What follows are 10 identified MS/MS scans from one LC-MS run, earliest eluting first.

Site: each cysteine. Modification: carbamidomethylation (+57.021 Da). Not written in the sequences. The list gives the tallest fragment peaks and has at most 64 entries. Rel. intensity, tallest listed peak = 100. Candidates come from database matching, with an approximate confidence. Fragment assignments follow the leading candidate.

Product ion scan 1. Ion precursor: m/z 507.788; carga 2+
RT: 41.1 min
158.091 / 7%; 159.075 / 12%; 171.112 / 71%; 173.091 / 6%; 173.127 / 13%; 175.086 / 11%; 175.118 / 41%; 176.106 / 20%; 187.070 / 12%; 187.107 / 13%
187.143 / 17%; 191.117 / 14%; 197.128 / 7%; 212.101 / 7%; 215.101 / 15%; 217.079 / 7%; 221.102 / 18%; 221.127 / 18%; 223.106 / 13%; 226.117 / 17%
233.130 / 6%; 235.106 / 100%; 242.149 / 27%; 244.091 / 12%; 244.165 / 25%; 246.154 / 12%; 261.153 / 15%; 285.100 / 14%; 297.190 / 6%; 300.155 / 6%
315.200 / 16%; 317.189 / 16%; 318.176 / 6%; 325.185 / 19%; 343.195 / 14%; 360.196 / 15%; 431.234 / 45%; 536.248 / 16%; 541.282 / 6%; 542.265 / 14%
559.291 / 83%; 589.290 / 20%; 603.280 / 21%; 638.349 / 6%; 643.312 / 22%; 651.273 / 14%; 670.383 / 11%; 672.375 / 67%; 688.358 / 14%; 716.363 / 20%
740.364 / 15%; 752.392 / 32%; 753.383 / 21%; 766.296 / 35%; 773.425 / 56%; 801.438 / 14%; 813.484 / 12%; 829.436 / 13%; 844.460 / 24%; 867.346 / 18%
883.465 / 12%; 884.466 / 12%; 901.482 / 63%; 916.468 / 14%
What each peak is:
m/z 175.118: y1
m/z 246.154: y2
m/z 317.189: y3
m/z 431.234: y4
m/z 559.291: y5
m/z 672.375: y6
m/z 773.425: y7
m/z 844.460: y8
m/z 901.482: y9
m/z 171.112: b2
m/z 242.149: b3
m/z 343.195: b4
m/z 158.091: y1-NH3
m/z 542.265: y5-NH3
m/z 883.465: y9-H2O
m/z 325.185: b4-H2O
m/z 752.392: b8-NH3
m/z 315.200: a4
m/z 173.091: internal AT
m/z 884.466: y9-H2O iso1
Sequence: LGATLQNAAR
Match confidence: near certain
Molecular formula: C42H75N15O14
Bond coverage: 9 of 9

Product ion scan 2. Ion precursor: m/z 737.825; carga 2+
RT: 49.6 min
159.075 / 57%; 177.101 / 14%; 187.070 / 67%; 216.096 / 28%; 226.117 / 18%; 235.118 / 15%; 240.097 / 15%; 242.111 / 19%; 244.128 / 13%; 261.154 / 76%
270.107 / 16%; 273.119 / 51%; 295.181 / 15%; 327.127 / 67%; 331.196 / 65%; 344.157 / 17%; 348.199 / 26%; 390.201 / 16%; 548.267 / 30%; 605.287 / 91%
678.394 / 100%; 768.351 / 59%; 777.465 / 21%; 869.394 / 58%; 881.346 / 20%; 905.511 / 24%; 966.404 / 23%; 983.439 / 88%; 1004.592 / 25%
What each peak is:
m/z 261.154: y2
m/z 390.201: y3
m/z 548.267: y5
m/z 605.287: y6
m/z 768.351: y7
m/z 869.394: y8
m/z 983.439: y9
m/z 187.070: b2
m/z 244.128: y2-NH3
m/z 966.404: y9-NH3
m/z 270.107: b3-H2O
m/z 327.127: b4-H2O
m/z 159.075: a2
m/z 216.096: internal NT
Sequence: DATGFNTYGSAENK
Match confidence: near certain
Molecular formula: C62H91N17O25
Bond coverage: 8 of 13

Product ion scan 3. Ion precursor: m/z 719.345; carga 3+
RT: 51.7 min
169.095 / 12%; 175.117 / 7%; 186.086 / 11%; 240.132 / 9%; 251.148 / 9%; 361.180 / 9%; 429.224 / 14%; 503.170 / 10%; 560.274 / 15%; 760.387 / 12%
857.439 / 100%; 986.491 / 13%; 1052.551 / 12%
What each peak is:
m/z 175.117: y1
m/z 361.180: y3
m/z 560.274: y5
m/z 760.387: y7
m/z 857.439: y8
m/z 429.224: y8^2
m/z 986.491: y9
m/z 169.095: internal AP
m/z 186.086: internal NA
m/z 240.132: internal PAA
Sequence: TSNAPNTSASPAAEPSLAQGER
Match confidence: very likely
Molecular formula: C87H142N28O36
Bond coverage: 6 of 21

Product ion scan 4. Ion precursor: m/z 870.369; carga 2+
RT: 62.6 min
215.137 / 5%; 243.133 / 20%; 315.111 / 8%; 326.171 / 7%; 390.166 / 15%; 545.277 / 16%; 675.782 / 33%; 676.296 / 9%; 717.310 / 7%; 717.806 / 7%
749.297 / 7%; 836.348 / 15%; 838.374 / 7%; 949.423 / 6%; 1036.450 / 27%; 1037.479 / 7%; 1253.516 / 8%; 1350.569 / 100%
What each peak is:
m/z 545.277: y5
m/z 836.348: y7
m/z 949.423: y8
m/z 1036.450: y9
m/z 1253.516: y11
m/z 1350.569: y12
m/z 675.782: y12^2
m/z 749.297: y13^2
m/z 243.133: b2
m/z 390.166: b3
m/z 326.171: b3-CH4SO
m/z 215.137: a2
m/z 315.111: internal PGC
Sequence: IEM(+15.99)PGCSLCMGNQAR
Match confidence: near certain
Molecular formula: C67H114N22O24S4
Bond coverage: 7 of 14

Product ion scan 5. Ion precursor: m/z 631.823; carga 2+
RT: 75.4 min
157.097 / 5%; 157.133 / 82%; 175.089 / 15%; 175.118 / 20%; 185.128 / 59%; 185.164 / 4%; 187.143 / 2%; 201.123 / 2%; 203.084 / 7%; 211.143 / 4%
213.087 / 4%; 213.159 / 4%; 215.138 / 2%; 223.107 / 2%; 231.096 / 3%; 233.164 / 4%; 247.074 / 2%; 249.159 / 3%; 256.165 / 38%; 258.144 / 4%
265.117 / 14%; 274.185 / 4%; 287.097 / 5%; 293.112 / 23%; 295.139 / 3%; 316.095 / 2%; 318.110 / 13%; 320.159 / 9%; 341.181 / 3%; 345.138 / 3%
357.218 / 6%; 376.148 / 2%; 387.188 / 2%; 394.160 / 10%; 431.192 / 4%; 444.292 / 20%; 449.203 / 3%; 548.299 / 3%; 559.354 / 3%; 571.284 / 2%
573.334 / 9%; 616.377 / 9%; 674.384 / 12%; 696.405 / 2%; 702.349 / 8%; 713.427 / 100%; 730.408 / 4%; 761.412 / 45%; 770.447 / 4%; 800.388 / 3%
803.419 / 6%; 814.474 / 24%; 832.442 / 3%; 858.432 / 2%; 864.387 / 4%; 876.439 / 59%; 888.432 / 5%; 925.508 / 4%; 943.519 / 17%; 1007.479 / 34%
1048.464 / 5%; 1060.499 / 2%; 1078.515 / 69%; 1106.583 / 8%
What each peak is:
m/z 175.118: y1
m/z 274.185: y2
m/z 444.292: y4
m/z 573.334: y5
m/z 674.384: y6
m/z 761.412: y7
m/z 876.439: y8
m/z 1007.479: y9
m/z 1078.515: y10
m/z 185.128: b2
m/z 256.165: b3
m/z 858.432: y8-H2O
m/z 1060.499: y10-H2O
m/z 157.133: a2
m/z 175.089: internal AM-CO
m/z 185.164: internal LV-CO
m/z 203.084: internal AM
m/z 213.087: internal TE-H2O
m/z 213.159: internal LV
m/z 231.096: internal TE
m/z 247.074: internal MD
m/z 318.110: internal AMD
m/z 431.192: internal IAMD
Sequence: AIAMDSTEGLVR
Match confidence: near certain
Molecular formula: C52H91N15O19S
Bond coverage: 9 of 11

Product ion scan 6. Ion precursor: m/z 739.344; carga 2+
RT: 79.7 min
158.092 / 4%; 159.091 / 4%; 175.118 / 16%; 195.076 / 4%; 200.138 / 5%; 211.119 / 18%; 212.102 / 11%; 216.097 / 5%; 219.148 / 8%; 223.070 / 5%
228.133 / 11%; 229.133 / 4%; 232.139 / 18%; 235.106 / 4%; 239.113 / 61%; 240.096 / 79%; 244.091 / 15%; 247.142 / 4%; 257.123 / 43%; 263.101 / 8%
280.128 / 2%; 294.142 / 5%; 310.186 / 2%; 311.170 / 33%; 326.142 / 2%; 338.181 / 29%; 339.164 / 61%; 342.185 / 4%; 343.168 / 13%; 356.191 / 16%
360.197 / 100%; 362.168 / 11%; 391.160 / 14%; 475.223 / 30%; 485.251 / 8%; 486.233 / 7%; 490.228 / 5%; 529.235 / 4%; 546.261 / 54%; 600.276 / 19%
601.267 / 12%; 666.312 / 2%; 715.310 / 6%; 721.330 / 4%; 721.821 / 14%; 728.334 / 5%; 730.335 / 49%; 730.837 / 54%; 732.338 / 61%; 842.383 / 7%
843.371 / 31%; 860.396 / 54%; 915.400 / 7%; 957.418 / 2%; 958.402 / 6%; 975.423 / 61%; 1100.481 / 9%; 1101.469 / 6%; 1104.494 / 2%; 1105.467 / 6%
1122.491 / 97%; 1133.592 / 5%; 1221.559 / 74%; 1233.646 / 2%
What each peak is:
m/z 175.118: y1
m/z 232.139: y2
m/z 360.197: y3
m/z 475.223: y4
m/z 546.261: y5
m/z 732.338: y6
m/z 860.396: y7
m/z 975.423: y8
m/z 1122.491: y9
m/z 1221.559: y10
m/z 257.123: b2
m/z 356.191: b3
m/z 158.092: y1-NH3
m/z 342.185: y3-H2O
m/z 343.168: y3-NH3
m/z 529.235: y5-NH3
m/z 715.310: y6-NH3
m/z 842.383: y7-H2O
m/z 843.371: y7-NH3
m/z 957.418: y8-H2O
m/z 958.402: y8-NH3
m/z 1105.467: y9-NH3
m/z 666.312: y11-H2O^2
m/z 239.113: b2-H2O
m/z 240.096: b2-NH3
m/z 338.181: b3-H2O
m/z 339.164: b3-NH3
m/z 485.251: b4-H2O
m/z 486.233: b4-NH3
m/z 600.276: b5-H2O
m/z 728.334: b6-H2O
m/z 915.400: b7-NH3
m/z 1100.481: b9-H2O
m/z 730.335: parent-H2O^2
m/z 200.138: internal QV-CO
m/z 216.097: internal DQ-CO
m/z 219.148: internal VF-CO
m/z 228.133: internal QV
m/z 235.106: internal FD-CO
m/z 244.091: internal DQ
m/z 247.142: internal VF
m/z 263.101: internal FD
m/z 362.168: internal VFD
m/z 391.160: internal FDQ
m/z 490.228: internal QVFD
m/z 159.091: W immonium
m/z 730.837: parent-H2O^2 iso1
Sequence: QQVFDQWADQGR
Match confidence: near certain
Molecular formula: C64H92N20O21
Bond coverage: 10 of 11

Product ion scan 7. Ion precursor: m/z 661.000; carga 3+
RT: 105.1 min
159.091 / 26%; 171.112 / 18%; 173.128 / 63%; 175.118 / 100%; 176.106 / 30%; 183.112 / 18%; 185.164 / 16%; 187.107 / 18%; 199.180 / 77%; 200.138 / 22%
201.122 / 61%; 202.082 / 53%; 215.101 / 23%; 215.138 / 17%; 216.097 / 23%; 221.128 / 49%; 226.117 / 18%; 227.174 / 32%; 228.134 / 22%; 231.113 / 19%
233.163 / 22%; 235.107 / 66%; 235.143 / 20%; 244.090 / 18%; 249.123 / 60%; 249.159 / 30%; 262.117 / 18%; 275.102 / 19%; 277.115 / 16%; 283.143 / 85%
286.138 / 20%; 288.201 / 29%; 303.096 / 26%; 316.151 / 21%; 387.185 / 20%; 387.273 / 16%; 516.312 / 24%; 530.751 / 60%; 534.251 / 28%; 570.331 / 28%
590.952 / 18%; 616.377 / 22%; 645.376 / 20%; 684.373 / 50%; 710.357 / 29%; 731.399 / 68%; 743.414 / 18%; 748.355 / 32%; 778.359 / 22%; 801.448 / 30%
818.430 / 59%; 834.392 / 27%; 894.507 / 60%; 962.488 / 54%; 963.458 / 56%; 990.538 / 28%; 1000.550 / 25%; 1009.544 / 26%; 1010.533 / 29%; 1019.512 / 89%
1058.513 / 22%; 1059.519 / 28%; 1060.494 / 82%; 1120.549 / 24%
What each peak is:
m/z 175.118: y1
m/z 288.201: y2
m/z 387.273: y3
m/z 516.312: y4
m/z 731.399: y6
m/z 818.430: y7
m/z 1120.549: y11
m/z 249.123: b2
m/z 534.251: b5
m/z 748.355: b7
m/z 962.488: b9
m/z 1019.512: b10
m/z 231.113: b2-H2O
m/z 1058.513: b11-H2O
m/z 221.128: a2
m/z 202.082: internal GGS
m/z 216.097: internal TGG
m/z 286.138: internal ADV
m/z 387.185: internal TADV
m/z 1059.519: b11-H2O iso1
Sequence: FTADVVDLTGGSSSQEVLR
Match confidence: near certain
Molecular formula: C84H137N23O32
Bond coverage: 12 of 18

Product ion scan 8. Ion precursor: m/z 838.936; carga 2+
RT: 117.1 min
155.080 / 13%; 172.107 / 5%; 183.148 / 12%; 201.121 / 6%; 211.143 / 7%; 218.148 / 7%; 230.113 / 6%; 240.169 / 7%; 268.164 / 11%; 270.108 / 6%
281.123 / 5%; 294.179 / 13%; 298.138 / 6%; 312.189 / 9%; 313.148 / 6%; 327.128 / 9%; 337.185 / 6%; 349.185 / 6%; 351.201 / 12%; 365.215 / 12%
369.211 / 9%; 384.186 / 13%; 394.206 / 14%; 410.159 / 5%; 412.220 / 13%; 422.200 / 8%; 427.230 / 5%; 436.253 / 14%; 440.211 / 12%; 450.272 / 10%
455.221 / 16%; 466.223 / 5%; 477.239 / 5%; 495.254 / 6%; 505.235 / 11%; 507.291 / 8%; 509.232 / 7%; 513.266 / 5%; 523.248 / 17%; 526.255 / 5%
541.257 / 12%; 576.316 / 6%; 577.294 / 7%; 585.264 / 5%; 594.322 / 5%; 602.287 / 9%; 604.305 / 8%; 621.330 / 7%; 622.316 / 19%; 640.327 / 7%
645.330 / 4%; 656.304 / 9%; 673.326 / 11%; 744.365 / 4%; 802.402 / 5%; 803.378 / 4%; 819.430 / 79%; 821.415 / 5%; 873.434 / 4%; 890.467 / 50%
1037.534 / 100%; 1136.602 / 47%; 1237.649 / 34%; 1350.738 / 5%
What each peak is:
m/z 218.148: y2
m/z 365.215: y3
m/z 436.253: y4
m/z 507.291: y5
m/z 621.330: y6
m/z 819.430: y8
m/z 890.467: y9
m/z 1037.534: y10
m/z 1136.602: y11
m/z 1237.649: y12
m/z 1350.738: y13
m/z 327.128: b4
m/z 440.211: b5
m/z 541.257: b6
m/z 640.327: b7
m/z 201.121: y2-NH3
m/z 604.305: y6-NH3
m/z 802.402: y8-NH3
m/z 873.434: y9-NH3
m/z 422.200: b5-H2O
m/z 523.248: b6-H2O
m/z 622.316: b7-H2O
m/z 513.266: a6
m/z 155.080: internal GP
m/z 183.148: internal PL-CO
m/z 211.143: internal PL
m/z 268.164: internal GPL
m/z 270.108: internal DGP
m/z 294.179: internal PLT-H2O
m/z 312.189: internal PLT
m/z 313.148: internal PTN
m/z 369.211: internal GPLT
m/z 384.186: internal APTN
m/z 455.221: internal PTNAA
m/z 602.287: internal PTNAAF
Sequence: GDGPLTVFAPTNAAFAK
Match confidence: near certain
Molecular formula: C77H117N19O23
Bond coverage: 11 of 16

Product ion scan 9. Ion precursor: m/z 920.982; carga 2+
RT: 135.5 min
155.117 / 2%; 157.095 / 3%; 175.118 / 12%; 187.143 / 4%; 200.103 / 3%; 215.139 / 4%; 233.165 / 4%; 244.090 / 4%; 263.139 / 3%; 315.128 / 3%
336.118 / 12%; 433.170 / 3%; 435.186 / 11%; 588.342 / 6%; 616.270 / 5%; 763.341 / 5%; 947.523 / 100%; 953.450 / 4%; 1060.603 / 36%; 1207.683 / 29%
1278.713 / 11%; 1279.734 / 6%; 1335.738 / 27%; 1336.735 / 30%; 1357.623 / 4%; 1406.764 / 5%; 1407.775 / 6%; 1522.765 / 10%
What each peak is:
m/z 175.118: y1
m/z 588.342: y6
m/z 947.523: y9
m/z 1060.603: y10
m/z 1207.683: y11
m/z 1278.713: y12
m/z 1335.738: y13
m/z 1406.764: y14
m/z 157.095: b2
m/z 435.186: b4
m/z 616.270: b7-H2O
m/z 763.341: b8-H2O
m/z 200.103: internal AGA
m/z 244.090: internal DAG
m/z 263.139: internal YV
m/z 315.128: internal DAGA
m/z 336.118: internal GYD
m/z 1336.735: y13 iso1
m/z 1407.775: y14 iso1
Sequence: VGYDAGAFLPYVTGGVVR
Match confidence: near certain
Molecular formula: C86H129N21O24
Bond coverage: 9 of 17

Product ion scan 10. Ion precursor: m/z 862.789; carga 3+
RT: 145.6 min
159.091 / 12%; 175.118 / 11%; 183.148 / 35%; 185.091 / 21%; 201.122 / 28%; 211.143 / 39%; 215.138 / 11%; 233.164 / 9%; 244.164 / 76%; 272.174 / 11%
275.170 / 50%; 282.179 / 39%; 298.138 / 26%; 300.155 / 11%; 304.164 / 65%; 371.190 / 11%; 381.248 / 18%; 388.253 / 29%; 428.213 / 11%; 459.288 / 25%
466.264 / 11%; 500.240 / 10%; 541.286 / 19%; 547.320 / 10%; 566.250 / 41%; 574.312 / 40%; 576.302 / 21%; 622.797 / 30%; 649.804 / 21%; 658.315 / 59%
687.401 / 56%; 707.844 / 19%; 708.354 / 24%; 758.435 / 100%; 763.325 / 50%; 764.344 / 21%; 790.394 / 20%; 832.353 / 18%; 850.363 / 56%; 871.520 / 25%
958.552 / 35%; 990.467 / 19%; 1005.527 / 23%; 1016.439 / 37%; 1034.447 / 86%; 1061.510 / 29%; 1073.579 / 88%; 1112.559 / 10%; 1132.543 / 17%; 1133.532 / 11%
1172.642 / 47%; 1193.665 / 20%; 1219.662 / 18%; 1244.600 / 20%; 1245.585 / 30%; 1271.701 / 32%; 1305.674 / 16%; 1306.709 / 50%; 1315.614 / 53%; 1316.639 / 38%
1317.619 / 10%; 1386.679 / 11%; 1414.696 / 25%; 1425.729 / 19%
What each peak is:
m/z 275.170: y3
m/z 388.253: y4
m/z 459.288: y5
m/z 574.312: y6
m/z 687.401: y7
m/z 758.435: y8
m/z 871.520: y9
m/z 958.552: y10
m/z 1073.579: y11
m/z 1172.642: y12
m/z 1271.701: y13
m/z 763.325: b6
m/z 850.363: b7
m/z 1034.447: b9
m/z 566.250: b10^2
m/z 1244.600: b11
m/z 622.797: b11^2
m/z 1315.614: b12
m/z 658.315: b12^2
m/z 1414.696: b13
m/z 707.844: b13^2
m/z 201.122: y2-NH3
m/z 832.353: b7-H2O
m/z 1016.439: b9-H2O
m/z 649.804: b12-NH3^2
m/z 183.148: internal PL-CO
m/z 185.091: internal SP
m/z 211.143: internal PL
m/z 282.179: internal PLA
m/z 300.155: internal AID
m/z 371.190: internal AIDA
m/z 381.248: internal PLAV
m/z 466.264: internal PSPLA
Sequence: RSENFESPSPLAVVDSIAIDAIGAK
Match confidence: near certain
Molecular formula: C113H184N30O39
Bond coverage: 16 of 24

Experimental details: The proteins were cleaved with trypsin. Data acquired on Q Exactive.